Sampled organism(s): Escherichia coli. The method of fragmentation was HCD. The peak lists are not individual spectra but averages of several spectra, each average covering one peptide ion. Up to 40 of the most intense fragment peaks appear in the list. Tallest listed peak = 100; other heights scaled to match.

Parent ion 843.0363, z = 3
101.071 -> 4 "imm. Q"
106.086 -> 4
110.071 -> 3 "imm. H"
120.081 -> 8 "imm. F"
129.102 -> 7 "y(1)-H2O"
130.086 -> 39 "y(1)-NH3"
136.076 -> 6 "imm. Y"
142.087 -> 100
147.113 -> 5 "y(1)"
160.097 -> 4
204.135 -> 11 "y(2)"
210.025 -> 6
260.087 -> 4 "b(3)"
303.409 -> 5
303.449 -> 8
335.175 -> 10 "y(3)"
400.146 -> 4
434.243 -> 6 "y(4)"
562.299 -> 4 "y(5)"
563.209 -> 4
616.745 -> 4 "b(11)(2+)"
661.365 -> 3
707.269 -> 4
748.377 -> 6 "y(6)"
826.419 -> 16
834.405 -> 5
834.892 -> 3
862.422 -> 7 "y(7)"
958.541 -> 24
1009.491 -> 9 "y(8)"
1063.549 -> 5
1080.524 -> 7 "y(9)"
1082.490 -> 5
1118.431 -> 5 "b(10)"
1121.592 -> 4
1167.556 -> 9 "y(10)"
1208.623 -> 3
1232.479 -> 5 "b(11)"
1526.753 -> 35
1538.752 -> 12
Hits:
1. DGSITHYDDNNQSAFNWQVMGK (99%)
Molecular formula: C108H155N31O38S; Theoretical neutral mass: 2526.0870 Da; Intensity explained: 38%; Bond coverage: 13 of 21; Stretches of unproven order: D1-S3, I4-N10